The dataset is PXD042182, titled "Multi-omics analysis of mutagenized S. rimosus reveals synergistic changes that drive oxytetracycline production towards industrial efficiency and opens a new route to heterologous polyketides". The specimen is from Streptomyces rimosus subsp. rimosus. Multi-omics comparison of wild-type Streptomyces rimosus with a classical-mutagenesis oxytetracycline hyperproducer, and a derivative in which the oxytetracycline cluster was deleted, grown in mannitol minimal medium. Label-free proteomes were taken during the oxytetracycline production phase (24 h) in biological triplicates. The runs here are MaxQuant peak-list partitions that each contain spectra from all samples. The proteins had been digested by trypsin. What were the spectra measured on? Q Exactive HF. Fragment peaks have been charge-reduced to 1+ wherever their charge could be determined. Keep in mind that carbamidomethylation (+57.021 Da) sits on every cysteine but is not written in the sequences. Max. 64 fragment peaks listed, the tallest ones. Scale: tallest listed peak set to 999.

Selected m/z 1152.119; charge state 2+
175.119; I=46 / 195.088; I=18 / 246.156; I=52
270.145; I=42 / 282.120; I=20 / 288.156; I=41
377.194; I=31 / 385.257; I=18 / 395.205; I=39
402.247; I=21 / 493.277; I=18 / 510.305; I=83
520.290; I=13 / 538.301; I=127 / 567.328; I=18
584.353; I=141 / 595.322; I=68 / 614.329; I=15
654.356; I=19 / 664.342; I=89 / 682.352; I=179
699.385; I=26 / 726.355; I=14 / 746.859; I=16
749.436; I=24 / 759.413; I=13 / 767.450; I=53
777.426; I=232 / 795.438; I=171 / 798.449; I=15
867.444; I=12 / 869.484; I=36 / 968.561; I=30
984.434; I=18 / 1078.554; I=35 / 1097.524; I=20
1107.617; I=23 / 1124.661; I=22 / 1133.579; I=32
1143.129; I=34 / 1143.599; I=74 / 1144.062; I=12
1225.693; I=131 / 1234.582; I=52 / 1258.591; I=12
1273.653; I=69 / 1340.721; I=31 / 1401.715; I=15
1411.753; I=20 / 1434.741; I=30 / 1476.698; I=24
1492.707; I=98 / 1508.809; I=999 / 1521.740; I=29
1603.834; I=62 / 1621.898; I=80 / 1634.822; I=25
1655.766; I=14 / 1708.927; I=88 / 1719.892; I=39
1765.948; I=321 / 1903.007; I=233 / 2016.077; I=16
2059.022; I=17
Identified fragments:
mz,ion
175.119,y1
385.257,y3
584.353,y5
699.385,y6
798.449,y7
869.484,y8
968.561,y9
1225.693,y12
1340.721,y13
1411.753,y14
1508.809,y15
1621.898,y16
1708.927,y17
1765.948,y18
1903.007,y19
288.156,b3
538.301,b5
595.322,b6
682.352,b7
795.438,b8
1078.554,b11
1719.892,b18
567.328,y5-17
1107.617,y11-17
270.145,b3-18
520.290,b5-18
664.342,b7-18
777.426,b8-18
510.305,a5
654.356,a7
1143.129,parent-18^2
1143.599,parent-17^2
195.088,internal HG
282.120,internal HGS
395.205,internal LHGS
Putative peptide: SSLLHGSIPADTGVVAVDQAPIR (confident)
PTMs: none; Calculated monoisotopic mass: 2302.2281 Da; Matched intensity: 81%; Bond coverage: 16 of 22; Organism: Streptomyces rimosus; Measured neutral mass: 2302.223 Da